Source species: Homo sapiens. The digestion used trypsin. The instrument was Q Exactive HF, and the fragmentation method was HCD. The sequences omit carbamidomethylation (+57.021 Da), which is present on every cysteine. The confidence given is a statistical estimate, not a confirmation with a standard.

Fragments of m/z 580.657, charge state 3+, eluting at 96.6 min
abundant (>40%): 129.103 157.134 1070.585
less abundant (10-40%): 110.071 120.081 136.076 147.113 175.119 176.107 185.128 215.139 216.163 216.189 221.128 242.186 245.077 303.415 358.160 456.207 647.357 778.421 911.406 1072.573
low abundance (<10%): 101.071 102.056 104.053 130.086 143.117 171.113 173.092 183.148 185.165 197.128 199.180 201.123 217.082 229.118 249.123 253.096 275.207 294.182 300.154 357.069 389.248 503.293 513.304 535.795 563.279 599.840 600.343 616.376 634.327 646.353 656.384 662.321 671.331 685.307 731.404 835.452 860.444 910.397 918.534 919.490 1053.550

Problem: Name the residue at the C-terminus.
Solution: Lysine (K).

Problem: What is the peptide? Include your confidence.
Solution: ALDEIKPLEDLNNKK 99%

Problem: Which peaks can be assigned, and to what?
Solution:
* 102.06 = imm E
* 129.10 = y1-18
* 130.09 = y1-17
* 147.11 = y1
* 157.13 = a2
* 185.13 = b2
* 275.21 = y2
* 300.15 = b3
* 358.16 = internal-LDE
* 389.25 = y3
* 503.29 = y4
* 535.80 = y9(2+)
* 599.84 = y10(2+)
* 600.34 = y10(2+)+i
* 616.38 = y5
* 656.38 = y11(2+)
* 731.40 = y6
* 778.42 = y13(2+)
* 860.44 = y7
* 1053.55 = y9-17
* 1070.59 = y9

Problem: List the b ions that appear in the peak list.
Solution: b2 and b3.

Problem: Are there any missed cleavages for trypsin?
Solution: Yes, 1; the enzyme did not cut after K14.

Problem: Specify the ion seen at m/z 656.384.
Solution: The peak at m/z 656.384 comes from y11(2+), that is, the last 11 residues (IKPLEDLNNKK), charge 2+.

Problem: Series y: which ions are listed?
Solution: y1, y2, y3, y4, y5, y6, y7, y9, y10, y11 and y13.